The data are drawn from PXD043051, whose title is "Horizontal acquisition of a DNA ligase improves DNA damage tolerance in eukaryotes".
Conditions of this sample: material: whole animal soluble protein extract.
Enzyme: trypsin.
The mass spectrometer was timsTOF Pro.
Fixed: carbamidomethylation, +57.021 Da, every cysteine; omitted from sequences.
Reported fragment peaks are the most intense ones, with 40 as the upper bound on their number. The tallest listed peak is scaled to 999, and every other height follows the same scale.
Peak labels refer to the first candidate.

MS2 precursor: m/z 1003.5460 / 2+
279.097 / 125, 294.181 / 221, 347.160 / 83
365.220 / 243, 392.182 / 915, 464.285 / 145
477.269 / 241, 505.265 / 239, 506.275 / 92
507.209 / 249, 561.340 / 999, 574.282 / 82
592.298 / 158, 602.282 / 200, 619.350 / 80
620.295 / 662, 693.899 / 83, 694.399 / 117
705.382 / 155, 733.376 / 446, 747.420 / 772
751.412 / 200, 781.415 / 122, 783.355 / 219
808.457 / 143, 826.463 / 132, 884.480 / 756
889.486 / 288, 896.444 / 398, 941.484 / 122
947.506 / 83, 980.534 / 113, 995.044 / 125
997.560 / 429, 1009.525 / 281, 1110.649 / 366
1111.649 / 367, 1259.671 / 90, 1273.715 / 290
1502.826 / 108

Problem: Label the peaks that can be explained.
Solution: y2+ +FK at 294.181, y3+ +A at 365.220, y4+ +V at 464.285, y5+ +P at 561.340, y6+ +W at 747.420, y7+ +H at 884.480, y8+ +I at 997.560, y9+ +L at 1110.649, y10+ +Y at 1273.715, y11++ +L at 693.899, y12++ +D at 751.412, y14++ +YI at 889.486, b3+ +LDY at 392.182, b4+ +I at 505.265, b5+ +D at 620.295, b6+ +L at 733.376, b7+ +Y at 896.444, b8+ +L at 1009.525, b10+ +IH at 1259.671, y8-NH3+ at 980.534, b5-H2O+ at 602.282, a4+ at 477.269, a5+ at 592.298, a6+ at 705.382, p-NH3++ at 995.044, internal-DY at 279.097, internal-DYID at 507.209, y11++ isotope at 694.399, y9+ isotope at 1111.649

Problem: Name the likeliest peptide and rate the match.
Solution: LDYIDLYLIHWPVAFK (prob. 0.99)